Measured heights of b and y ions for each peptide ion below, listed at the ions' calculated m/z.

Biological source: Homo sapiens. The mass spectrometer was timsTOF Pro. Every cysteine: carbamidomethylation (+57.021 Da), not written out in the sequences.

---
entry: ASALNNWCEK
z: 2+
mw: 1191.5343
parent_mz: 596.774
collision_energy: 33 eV
MZ: [276.155,436.186,622.265,736.308,850.351,963.435,1121.504]
ab: [666,549,999,846,792,486,810]
ion: ["y2","y3","y4","y5","y6","y7","y9"]

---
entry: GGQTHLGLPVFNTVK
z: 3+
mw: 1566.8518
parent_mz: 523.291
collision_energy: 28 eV
MZ: [243.109,246.181,347.229,382.706,402.734,431.233,461.272,480.767,481.215,554.301,594.299,608.340,611.322,612.859,651.321,661.846,663.382,707.409,727.412,764.405,804.461,861.458,917.545,960.526,974.567,1087.651,1107.595,1221.637]
ab: [214,118,124,117,440,171,143,117,266,190,284,919,74,122,589,234,28,539,93,999,505,82,90,147,69,95,83,66]
ion: ["b3","y2","y3","b8++","y7++","b9++","y4","b10++","b5","b11++","b6","y5","b12++","y11++","b7","b13++","y12++","y6","y13++","b8","y7","b9","y8","b10","y9","y10","b11","b12"]

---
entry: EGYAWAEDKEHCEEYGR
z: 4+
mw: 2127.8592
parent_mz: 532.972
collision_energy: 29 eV
MZ: [395.204,524.246,653.289,661.775,761.815,813.320,950.378,1079.421]
ab: [472,390,424,780,999,342,520,554]
ion: ["y3","y4","y5","y10++","y12++","y6","y7","y8"]

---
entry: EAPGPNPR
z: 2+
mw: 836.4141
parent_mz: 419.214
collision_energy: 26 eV
MZ: [272.172,386.215,483.267,540.289,566.257,637.342]
ab: [519,615,920,694,418,999]
ion: ["y2","y3","y4","y5","b6","y6"]

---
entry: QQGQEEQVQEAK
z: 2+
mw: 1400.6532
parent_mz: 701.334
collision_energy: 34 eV
MZ: [257.124,314.146,347.193,475.251,574.320,702.378,828.348,831.421,960.463,1145.543,1184.518]
ab: [999,567,652,723,609,404,574,730,404,531,539]
ion: ["b2","b3","y3","y4","y5","y6","b7","y7","y8","y10","b10"]

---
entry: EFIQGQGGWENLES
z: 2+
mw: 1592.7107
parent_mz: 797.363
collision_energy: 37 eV
MZ: [277.118,390.202,518.261,591.262,703.341,760.362,817.384,891.384,1003.463,1076.464,1132.506,1204.523,1246.549,1359.633]
ab: [892,362,650,396,369,999,396,557,537,697,342,449,537,550]
ion: ["b2","b3","b4","y5","b6","b7","b8","y8","b9","y10","b10","y11","b11","b12"]

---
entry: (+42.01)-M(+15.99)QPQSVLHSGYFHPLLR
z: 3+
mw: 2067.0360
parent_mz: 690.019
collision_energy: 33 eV
MZ: [318.112,401.287,498.340,543.223,545.296,613.825,635.399,670.367,719.901,763.417,782.467,827.447,834.385,875.973,940.002,947.469,1002.552,1089.584,1226.643,1286.583]
ab: [609,512,579,664,524,810,987,810,652,366,999,530,695,786,688,213,262,439,591,146]
ion: ["b2","y3","y4","b4","y9++","y10++","y5","y11++","y12++","y13++","y6","y14++","b14++","y15++","y16++","b16++","y8","y9","y10","b11"]

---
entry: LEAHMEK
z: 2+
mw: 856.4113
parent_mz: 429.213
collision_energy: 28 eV
MZ: [276.155,407.196,451.230,544.255,615.292,744.334]
ab: [428,628,999,390,666,818]
ion: ["y2","y3","b4","y4","y5","y6"]

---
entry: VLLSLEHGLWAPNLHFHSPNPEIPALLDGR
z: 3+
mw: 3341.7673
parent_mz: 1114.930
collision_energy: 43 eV
MZ: [232.140,347.167,655.403,715.893,854.509,983.028,983.552,1080.605,1098.071,1148.646]
ab: [598,395,323,999,819,568,431,359,401,341]
ion: ["y2","y3","b6","b13++","y8","b17++","y9","y10","y20++","b10"]